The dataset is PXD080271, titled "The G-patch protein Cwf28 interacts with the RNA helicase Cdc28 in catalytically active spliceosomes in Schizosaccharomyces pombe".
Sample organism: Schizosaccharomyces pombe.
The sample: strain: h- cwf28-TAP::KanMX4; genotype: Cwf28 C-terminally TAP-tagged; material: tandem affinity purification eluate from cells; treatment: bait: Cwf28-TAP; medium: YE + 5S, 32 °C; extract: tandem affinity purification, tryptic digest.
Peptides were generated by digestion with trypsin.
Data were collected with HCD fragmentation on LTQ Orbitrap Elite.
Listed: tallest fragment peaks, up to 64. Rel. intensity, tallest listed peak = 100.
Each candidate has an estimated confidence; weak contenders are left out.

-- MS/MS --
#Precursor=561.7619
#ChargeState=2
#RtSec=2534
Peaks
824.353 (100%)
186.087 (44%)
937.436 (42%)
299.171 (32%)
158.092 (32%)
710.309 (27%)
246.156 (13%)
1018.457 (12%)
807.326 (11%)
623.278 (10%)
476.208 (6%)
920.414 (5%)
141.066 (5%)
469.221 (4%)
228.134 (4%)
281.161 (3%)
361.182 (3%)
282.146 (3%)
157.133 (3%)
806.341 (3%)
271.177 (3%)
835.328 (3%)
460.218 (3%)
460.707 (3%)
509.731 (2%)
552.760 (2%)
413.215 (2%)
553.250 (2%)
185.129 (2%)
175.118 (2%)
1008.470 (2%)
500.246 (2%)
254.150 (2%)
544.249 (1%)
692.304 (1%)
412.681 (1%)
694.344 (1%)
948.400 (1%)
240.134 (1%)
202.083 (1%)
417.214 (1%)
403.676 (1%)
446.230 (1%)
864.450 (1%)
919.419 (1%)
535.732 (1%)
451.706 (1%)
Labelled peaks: y1 (175.12); y2 (246.16); y3 (361.18); y4 (476.21); y5 (623.28); y6 (710.31); y7 (824.35); y7 2+ (412.68); y8 (937.44); y8 2+ (469.22); y9 (1008.47); b2 (186.09); b3 (299.17); b4 (413.22); b5 (500.25); b9 (948.40); y6-H2O (692.30); y7-H2O (806.34); y7-NH3 (807.33); y7-H2O 2+ (403.68); y8-H2O (919.42); y8-NH3 (920.41); y8-H2O 2+ (460.22); y8-NH3 2+ (460.71); b3-H2O (281.16); b3-NH3 (282.15); a2 (158.09); a3 (271.18); p-H2O 2+ (552.76); p-NH3 2+ (553.25); AI-CO internal (157.13); AI internal (185.13); NS internal (202.08); IN internal (228.13)
Possible sequences:
1. NAINSFDDAR | high
Intensity explained: 92%; Bond coverage: 9 of 9; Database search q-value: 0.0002; Organism: Schizosaccharomyces pombe; Precursor neutral mass: 1121.509 Da; Stretches of unproven order: none